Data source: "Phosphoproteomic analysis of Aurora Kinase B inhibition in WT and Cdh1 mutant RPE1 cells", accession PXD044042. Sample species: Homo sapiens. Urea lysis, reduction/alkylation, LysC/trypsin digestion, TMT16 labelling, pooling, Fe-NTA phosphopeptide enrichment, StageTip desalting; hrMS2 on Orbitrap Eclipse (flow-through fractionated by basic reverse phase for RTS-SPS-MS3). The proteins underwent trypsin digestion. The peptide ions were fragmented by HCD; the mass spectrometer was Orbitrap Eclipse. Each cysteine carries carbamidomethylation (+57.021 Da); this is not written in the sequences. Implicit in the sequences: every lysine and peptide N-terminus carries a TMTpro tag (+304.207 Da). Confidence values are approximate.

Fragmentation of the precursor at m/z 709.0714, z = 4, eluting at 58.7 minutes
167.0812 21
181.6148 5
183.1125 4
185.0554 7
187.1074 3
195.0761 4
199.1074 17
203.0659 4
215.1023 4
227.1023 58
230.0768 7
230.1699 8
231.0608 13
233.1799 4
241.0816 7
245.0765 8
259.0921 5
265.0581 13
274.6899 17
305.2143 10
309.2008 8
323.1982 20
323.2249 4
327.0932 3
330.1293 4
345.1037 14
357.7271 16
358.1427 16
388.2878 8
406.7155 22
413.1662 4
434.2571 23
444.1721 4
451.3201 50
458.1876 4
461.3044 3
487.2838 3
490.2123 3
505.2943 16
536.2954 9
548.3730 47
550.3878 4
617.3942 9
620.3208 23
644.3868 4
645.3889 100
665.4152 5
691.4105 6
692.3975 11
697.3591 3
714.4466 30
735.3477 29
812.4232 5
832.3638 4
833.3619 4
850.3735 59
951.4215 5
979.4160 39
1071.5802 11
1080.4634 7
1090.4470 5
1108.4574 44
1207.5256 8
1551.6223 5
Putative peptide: EADDDEEVDDNIPEMPS[Phospho]PK
Chance of being right: 99%
Modifications: phosphorylation on S17 | Calculated mass: 2832.2546 Da | Explained intensity: 75% | Bond coverage: 12 of 18 | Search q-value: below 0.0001 | Source protein: DNA (cytosine-5)-methyltransferase 1 (DNMT1, P26358) | Residues: 698-716 | Organism: Homo sapiens | Precursor neutral mass: 2832.256 Da | Order not shown by the fragments: D9-N11, I12-M15, P16-S17
Assignments:
167.0812 21 unknown
181.6148 5 unknown
183.1125 4 unknown
185.0554 7 unknown
187.1074 3 internal-VD-CO
195.0761 4 unknown
199.1074 17 internal-PE-CO
203.0659 4 internal-DD-CO
215.1023 4 internal-VD
227.1023 58 internal-PE
230.0768 7 internal-DN
230.1699 8 unknown
231.0608 13 internal-DD
233.1799 4 unknown
241.0816 7 internal-EE-H2O
245.0765 8 internal-DE
259.0921 5 internal-EE
265.0581 13 internal-PS[Phospho]
274.6899 17 y2(2+)
305.2143 10 cleaved tag
309.2008 8 y3-H3PO4(2+)
323.1982 20 unknown
323.2249 4 unknown
327.0932 3 unknown
330.1293 4 internal-VDD
345.1037 14 internal-DDN
357.7271 16 y4-H3PO4(2+)
358.1427 16 internal-PEM
388.2878 8 unknown
406.7155 22 y4(2+)
413.1662 4 unknown
434.2571 23 b1
444.1721 4 internal-VDDN
451.3201 50 y1
458.1876 4 internal-DDNI
461.3044 3 unknown
487.2838 3 b2-H2O
490.2123 3 unknown
505.2943 16 b2
536.2954 9 y7-H3PO4(2+)
548.3730 47 y2
550.3878 4 unknown
617.3942 9 y3-H3PO4
620.3208 23 b3
644.3868 4 unknown
645.3889 100 unknown
665.4152 5 unknown
691.4105 6 unknown
692.3975 11 unknown
697.3591 3 y3-H2O
714.4466 30 y4-H3PO4
735.3477 29 b4
812.4232 5 y4
832.3638 4 b5-H2O
833.3619 4 b5-H2O 13C
850.3735 59 b5
951.4215 5 a6
979.4160 39 b6
1071.5802 11 y7-H3PO4
1080.4634 7 a7
1090.4470 5 b7-H2O
1108.4574 44 b7
1207.5256 8 b8
1551.6223 5 b11